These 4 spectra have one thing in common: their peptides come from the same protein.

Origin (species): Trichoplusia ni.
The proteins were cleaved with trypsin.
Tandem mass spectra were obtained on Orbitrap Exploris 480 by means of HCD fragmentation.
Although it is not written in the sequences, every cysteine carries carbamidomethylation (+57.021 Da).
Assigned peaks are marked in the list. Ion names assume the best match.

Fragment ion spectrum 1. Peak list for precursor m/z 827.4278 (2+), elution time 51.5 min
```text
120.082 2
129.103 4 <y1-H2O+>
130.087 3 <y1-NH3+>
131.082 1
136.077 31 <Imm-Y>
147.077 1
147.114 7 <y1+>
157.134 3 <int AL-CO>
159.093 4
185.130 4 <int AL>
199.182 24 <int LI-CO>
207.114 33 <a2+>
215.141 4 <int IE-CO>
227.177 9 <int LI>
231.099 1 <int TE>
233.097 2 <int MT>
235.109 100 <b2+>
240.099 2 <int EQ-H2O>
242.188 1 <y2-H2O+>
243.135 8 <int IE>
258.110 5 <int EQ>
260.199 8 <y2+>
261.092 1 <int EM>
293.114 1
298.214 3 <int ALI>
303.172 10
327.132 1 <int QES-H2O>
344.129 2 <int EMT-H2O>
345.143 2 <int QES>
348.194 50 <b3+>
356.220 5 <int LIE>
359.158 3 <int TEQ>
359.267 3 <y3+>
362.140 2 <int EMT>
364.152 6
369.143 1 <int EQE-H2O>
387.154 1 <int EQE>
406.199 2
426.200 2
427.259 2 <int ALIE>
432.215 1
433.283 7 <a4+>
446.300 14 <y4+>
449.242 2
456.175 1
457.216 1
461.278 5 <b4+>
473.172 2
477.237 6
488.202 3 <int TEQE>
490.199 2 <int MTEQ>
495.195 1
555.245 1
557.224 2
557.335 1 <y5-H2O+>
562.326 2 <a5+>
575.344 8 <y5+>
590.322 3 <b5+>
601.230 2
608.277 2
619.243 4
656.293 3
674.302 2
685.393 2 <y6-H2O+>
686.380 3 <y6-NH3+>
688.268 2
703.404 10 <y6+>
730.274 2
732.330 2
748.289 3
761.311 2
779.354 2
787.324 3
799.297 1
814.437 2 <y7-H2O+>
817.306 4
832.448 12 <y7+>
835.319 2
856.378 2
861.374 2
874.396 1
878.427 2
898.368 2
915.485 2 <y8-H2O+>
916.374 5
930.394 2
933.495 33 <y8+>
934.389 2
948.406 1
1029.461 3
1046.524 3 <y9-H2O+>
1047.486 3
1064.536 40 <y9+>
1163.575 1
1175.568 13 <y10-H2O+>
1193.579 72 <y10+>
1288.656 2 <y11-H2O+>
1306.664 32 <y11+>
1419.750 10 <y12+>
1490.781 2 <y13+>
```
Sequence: YALIEMTEQESVLK (0.99)

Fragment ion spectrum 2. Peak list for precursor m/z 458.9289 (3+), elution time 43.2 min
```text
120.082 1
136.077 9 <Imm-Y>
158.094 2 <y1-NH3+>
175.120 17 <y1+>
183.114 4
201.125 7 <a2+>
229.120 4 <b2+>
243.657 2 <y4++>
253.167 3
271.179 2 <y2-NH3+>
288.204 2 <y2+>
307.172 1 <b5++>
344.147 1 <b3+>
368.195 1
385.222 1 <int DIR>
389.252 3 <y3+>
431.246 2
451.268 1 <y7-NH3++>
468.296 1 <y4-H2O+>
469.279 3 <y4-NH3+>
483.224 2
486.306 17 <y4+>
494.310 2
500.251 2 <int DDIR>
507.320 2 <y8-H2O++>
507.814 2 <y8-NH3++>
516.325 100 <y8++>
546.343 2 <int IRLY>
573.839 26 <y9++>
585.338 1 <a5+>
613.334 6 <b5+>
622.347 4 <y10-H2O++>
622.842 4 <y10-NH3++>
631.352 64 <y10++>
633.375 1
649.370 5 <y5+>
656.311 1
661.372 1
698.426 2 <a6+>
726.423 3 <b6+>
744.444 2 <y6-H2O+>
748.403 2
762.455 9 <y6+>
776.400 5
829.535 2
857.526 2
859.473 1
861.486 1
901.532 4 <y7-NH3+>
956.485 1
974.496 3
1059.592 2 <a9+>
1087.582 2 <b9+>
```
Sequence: IDDIRLYPTIR (0.99)

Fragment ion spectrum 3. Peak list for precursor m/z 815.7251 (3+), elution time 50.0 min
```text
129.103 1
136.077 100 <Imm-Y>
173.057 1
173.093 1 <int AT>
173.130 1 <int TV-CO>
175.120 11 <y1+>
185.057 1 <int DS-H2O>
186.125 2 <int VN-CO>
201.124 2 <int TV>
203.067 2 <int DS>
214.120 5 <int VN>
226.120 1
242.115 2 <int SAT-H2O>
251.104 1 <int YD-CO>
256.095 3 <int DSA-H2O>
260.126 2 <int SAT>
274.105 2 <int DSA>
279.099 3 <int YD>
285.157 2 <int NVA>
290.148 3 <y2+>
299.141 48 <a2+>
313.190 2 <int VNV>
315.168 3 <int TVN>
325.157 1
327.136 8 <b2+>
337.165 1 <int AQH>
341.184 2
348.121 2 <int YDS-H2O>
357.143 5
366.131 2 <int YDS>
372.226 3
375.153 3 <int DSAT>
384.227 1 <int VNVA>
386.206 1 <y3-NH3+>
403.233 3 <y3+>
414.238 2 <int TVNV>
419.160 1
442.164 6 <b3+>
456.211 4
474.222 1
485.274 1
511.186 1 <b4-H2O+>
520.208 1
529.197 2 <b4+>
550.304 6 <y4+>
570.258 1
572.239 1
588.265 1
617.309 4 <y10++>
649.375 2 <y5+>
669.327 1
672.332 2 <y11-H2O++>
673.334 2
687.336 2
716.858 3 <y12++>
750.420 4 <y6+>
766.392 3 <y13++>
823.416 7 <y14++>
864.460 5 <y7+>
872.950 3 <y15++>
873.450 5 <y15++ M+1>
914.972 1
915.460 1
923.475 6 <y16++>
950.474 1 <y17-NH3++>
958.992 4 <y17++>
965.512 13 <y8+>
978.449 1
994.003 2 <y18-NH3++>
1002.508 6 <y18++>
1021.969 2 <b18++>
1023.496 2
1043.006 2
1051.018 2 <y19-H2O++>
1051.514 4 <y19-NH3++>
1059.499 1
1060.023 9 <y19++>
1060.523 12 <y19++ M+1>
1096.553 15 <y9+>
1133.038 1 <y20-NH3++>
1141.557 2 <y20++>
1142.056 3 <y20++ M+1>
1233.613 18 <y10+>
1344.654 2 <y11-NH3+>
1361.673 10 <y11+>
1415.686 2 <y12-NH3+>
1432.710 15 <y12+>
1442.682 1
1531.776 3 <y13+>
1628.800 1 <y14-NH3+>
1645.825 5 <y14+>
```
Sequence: YYDSATVNVAQHMTNTVFIDR (0.99)

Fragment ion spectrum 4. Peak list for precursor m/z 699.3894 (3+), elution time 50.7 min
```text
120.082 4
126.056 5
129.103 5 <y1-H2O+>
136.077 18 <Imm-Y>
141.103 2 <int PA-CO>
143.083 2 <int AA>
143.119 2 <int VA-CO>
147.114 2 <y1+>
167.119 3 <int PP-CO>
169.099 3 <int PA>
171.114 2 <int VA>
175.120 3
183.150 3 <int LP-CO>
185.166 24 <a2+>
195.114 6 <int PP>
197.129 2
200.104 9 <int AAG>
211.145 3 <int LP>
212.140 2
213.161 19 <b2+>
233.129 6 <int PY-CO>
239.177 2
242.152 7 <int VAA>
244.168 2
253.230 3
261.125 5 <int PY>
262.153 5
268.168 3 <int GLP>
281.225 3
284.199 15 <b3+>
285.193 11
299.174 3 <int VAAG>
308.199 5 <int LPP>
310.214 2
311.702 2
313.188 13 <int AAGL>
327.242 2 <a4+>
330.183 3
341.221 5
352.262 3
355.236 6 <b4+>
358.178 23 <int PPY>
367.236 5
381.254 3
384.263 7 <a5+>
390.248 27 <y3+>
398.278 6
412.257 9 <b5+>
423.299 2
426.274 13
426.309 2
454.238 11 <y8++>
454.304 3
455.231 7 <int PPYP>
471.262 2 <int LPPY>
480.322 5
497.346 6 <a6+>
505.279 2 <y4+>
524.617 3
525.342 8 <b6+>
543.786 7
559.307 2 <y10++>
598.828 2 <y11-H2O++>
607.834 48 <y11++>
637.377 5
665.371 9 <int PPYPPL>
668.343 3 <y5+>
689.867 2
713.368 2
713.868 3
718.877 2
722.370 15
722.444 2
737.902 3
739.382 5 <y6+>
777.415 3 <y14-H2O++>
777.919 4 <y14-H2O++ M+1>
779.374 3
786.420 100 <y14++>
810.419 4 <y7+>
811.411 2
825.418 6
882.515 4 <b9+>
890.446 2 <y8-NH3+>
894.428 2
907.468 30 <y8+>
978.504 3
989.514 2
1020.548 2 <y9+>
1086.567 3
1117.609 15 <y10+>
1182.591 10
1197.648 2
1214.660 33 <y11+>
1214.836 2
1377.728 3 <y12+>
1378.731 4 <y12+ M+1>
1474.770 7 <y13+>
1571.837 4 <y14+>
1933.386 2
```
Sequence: LVAAGLPPYPPLPAAYDSRK (0.99)

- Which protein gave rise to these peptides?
  Probable splicing factor, arginine/serine-rich 7 (LOC113503821, A0A7E5WLV7).

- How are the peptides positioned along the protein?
  IDDIRLYPTIR (39-49), YYDSATVNVAQHMTNTVFIDR (64-84), LVAAGLPPYPPLPAAYDSRK (146-165), YALIEMTEQESVLK (211-224).

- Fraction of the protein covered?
  Out of 602 residues, 66; that is 11%.